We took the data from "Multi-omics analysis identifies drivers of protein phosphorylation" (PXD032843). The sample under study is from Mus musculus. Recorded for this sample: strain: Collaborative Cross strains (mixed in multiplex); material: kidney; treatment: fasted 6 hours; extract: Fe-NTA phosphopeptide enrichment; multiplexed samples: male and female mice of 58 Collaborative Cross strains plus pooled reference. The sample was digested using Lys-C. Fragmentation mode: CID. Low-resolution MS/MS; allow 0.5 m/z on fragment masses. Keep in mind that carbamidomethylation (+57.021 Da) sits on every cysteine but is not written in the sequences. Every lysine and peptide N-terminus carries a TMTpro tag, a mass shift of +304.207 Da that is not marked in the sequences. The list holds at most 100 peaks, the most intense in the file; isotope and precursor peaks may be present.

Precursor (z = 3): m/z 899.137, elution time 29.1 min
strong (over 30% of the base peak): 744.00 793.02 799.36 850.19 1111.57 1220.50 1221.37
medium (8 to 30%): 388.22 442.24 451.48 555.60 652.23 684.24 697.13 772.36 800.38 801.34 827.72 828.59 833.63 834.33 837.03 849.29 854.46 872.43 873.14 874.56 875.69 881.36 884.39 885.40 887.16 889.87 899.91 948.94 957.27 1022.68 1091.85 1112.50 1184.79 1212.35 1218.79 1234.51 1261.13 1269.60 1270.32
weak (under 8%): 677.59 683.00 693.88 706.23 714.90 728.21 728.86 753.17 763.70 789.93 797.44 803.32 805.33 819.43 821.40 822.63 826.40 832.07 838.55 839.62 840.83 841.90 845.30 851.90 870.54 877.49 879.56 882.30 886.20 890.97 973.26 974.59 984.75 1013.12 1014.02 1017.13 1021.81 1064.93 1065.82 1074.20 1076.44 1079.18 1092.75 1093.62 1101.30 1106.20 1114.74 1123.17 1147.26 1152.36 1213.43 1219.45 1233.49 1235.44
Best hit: HIEDS[+79.9663]GEKPNTFSNK
Probability correct: 99%
Could also be: n/a
Formula: C96[13C]21H187N24[15N]6O39P
Bond coverage: 7 of 14
Protein: Secretogranin-1 (Chgb, P16014)
Position in protein: 186-200
Protein's organism: Mus musculus
Stretches of unproven order: I2-E3, D4-G6, P9-F12, S13-N14
Explained peaks:
652.23,y3
1111.57,y7
772.36,y8^2
837.03,y9^2
442.24,b1
684.24,b3
1152.36,b7
793.02,b8^2
1022.68,b12^2
1123.17,b14^2
744.00,b8-H3PO4^2
1017.13,b13-H3PO4^2
1074.20,b14-H3PO4^2
799.36,y4 or b4
948.94,y11^2 or b11^2
1112.50,y7 iso1